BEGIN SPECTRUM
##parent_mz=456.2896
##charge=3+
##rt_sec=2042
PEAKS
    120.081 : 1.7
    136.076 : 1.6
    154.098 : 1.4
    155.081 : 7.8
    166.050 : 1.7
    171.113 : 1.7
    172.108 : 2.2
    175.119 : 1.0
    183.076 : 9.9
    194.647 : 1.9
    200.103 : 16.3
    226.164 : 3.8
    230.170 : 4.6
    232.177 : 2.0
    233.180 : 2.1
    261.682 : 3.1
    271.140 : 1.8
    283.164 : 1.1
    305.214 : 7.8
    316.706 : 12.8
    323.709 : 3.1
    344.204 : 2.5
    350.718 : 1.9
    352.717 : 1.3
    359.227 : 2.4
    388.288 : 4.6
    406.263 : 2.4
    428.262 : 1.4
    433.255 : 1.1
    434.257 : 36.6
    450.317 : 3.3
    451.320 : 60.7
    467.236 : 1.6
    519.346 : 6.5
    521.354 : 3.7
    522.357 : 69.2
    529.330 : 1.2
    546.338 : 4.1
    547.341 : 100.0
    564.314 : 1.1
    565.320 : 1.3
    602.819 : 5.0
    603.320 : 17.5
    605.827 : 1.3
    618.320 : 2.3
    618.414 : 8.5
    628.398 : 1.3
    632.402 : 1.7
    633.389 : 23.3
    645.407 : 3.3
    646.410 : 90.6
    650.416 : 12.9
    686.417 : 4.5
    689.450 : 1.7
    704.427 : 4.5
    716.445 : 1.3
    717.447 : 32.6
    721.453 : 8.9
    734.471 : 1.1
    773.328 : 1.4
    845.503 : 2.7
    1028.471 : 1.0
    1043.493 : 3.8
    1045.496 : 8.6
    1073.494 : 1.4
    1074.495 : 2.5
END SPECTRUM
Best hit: (+304.21)-ELVAQAK(+304.21)
Assignment confidence: 0.99
Not ruled out: none found
Calculated monoisotopic mass: 1365.8477 Da
Precursor error: -0.5 ppm
Explained intensity: 79%
Protein match: Bcl-2-related ovarian killer protein (Bok, O35425)
Location: 26-32
Fragment assignments: 171.113 = internal VA | 172.108 = internal AQ-CO | 200.103 = internal AQ | 226.164 = y1++ | 261.682 = y2++ | 271.140 = internal AQA | 305.214 = tag ion | 352.717 = y4-NH3++ | 406.263 = a1+ | 434.257 = b1+ | 451.320 = y1+ | 519.346 = a2+ | 522.357 = y2+ | 529.330 = b2-H2O+ | 547.341 = b2+ | 618.414 = a3+ | 628.398 = b3-H2O+ | 632.402 = y3-H2O+ | 633.389 = y3-NH3+ | 646.410 = b3+ | 650.416 = y3+ | 689.450 = a4+ | 704.427 = y4-NH3+ | 717.447 = b4+ | 721.453 = y4+ | 845.503 = b5+

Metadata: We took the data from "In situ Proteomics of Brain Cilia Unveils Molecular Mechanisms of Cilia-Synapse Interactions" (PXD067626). Sample origin: Mus musculus. The enzyme used for digestion was trypsin. Fragmentation | HCD.